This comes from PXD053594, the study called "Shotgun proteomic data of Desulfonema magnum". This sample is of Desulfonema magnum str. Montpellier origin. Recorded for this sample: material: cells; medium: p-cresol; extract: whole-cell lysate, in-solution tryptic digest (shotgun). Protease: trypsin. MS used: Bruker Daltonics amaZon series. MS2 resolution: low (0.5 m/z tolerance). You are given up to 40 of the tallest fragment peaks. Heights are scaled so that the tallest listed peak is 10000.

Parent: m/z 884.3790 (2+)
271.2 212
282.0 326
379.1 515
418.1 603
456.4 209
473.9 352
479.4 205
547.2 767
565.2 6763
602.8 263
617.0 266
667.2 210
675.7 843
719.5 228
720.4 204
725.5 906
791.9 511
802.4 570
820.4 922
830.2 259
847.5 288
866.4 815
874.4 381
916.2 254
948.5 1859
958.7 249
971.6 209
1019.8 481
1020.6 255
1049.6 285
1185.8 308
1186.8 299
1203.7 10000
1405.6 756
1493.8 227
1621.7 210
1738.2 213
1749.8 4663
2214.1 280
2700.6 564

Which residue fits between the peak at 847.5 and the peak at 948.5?
Gap 101.0: threonine (T), residue mass 101.0.

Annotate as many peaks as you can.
{"719.5": "y6", "847.5": "y7", "948.5": "y8", "1019.8": "y9", "1203.7": "y11", "675.7": "y12 2+", "418.1": "b4", "565.2": "b5", "820.4": "b8", "1049.6": "b10", "1405.6": "b13", "1621.7": "b15", "1185.8": "y11-H2O", "547.2": "b5-H2O", "802.4": "b8-H2O", "1020.6": "y9 iso1"}

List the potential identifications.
{"ADC[Carbamidomethyl]AFPSATQNEISEK": "very high"}

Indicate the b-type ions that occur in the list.
b4, b5, b8, b10, b13 and b15.

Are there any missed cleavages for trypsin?
Zero.